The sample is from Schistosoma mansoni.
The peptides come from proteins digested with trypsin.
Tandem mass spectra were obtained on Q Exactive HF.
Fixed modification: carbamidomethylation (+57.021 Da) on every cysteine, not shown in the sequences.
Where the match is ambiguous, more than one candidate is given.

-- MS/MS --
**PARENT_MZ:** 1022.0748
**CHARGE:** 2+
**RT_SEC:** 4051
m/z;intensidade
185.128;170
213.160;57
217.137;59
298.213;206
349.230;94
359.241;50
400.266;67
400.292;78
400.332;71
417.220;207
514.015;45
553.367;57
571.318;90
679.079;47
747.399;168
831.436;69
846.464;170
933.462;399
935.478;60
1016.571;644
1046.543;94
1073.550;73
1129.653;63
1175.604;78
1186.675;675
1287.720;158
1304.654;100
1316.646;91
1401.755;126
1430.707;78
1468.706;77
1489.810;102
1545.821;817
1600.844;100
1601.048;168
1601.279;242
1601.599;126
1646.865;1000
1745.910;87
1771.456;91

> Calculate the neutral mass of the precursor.
First m/z − 1.00728, then × 2: 2042.135 Da.

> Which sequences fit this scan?
LAIVTGSNTGIGLVTASELAR
Assignment confidence: 99%

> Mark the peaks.
  1646.865 y17
  1545.821 y16
  1186.675 y12
  1016.571 y10
  298.213 b3
  185.128 b2
  846.464 y8
  747.399 y7
  1287.720 y13
  1401.755 y14
  1129.653 y11
  213.160 internal-IV
  359.241 y3

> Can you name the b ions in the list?
b2 and b3.

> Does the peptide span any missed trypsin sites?
None.